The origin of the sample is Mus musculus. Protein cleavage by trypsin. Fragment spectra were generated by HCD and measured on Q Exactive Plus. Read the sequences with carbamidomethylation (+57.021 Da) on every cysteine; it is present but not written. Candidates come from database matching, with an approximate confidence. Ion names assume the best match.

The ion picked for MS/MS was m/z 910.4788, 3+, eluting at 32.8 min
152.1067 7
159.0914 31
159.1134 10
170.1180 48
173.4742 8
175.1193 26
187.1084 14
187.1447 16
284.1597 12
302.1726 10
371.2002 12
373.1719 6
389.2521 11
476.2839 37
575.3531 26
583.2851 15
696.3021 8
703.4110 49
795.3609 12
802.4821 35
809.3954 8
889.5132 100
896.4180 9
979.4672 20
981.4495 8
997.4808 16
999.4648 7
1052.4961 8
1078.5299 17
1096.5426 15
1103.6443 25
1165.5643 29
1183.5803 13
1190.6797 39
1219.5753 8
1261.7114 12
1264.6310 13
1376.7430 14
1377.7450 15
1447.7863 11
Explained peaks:
W immonium: 159.09
int VS-CO: 159.11
y1: 175.12
int VS: 187.11
int SK[hydroxyisobutyryl]-H2O: 284.16
int SK[hydroxyisobutyryl]: 302.17
int SVAD: 373.17
y3: 389.25
y4: 476.28
y5: 575.35
b11-H2O 2+: 583.29
y6: 703.41
y7: 802.48
b7: 809.40
y8: 889.51
b9-H2O: 979.47
b9: 997.48
b10-H2O: 1078.53
b10: 1096.54
y9: 1103.64
b11-H2O: 1165.56
b11: 1183.58
y10: 1190.68
y11: 1261.71
b12-H2O: 1264.63
y12: 1376.74
y12 13C: 1377.75
y13: 1447.79
Candidate peptides: {"LAWVSHDSTVSVADASK[hydroxyisobutyryl]SVQVSTLR": "90%"}
Theoretical neutral mass: 2728.4032 Da | Precursor mass error: +4.2 ppm | Bonds covered: 16 of 24 | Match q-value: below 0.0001 | Precursor neutral mass: 2728.415 Da | Residues the ladder does not order: L1-D7, S8-T9, T23-L24